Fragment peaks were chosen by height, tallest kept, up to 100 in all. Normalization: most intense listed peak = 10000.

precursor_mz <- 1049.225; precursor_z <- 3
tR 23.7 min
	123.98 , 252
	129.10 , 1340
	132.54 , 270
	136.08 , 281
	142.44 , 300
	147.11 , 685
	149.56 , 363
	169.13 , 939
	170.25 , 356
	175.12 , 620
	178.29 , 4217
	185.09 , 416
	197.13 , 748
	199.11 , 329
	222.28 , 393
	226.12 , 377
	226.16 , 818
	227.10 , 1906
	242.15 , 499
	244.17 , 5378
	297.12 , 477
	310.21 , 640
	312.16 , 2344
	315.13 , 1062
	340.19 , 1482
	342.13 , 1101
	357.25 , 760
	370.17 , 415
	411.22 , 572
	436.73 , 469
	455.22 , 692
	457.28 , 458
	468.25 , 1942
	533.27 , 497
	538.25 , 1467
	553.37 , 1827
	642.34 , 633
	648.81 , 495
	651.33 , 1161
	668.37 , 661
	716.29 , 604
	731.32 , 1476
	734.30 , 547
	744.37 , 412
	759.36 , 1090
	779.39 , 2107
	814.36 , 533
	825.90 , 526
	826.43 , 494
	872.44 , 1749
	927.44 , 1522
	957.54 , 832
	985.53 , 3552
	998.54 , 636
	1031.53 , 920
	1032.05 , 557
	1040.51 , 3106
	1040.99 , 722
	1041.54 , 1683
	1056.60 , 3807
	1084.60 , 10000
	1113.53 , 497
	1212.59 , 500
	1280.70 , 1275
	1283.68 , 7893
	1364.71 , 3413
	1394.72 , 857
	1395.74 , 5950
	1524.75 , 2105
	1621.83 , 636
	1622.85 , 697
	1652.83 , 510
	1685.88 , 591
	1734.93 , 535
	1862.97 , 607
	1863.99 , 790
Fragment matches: 1084.60 is b10 | 1283.68 is y12 | 1395.74 is b13 | 244.17 is y2 | 1056.60 is a10 | 985.53 is b9 | 312.16 is int PVD | 468.25 is int PELQ | 227.10 is int PE | 553.37 is y5 | 872.44 is b8 | 340.19 is int PEL | 538.25 is int PVDPE | 129.10 is y1-H2O | 1280.70 is b12 | 651.33 is int PVDPEL | 342.13 is int DPE | 759.36 is b7 | 169.13 is int VP-CO | 1031.53 is y19++ | 1394.72 is y13-NH3 | 226.16 is y2-H2O | 357.25 is y3 | 197.13 is int VP | 147.11 is y1 | 310.21 is int IVP | 1621.83 is b15 | 998.54 is y9 | 642.34 is y12++ | 1862.97 is b17 | 411.22 is int VPVD | 1734.93 is b16 | 242.15 is int LQ | 533.27 is b5 | 436.73 is b8++ | 185.09 is int PS | 226.12 is int QP | 199.11 is int TP
ID: SSTRTPELIVPVDPELQPSTSTEQPVIPK
Confidence: firm
Competing matches: n/a
PTMs: none
Formula: C138H229N35O48
Share of listed intensity explained: 66%
Cleavages seen: 15 of 28
Precursor neutral mass: 3144.653 Da

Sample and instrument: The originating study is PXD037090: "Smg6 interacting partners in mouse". In terms of species, the sample is from Mus musculus. The digesting enzyme was trypsin. Setup: LTQ Orbitrap Elite, HCD.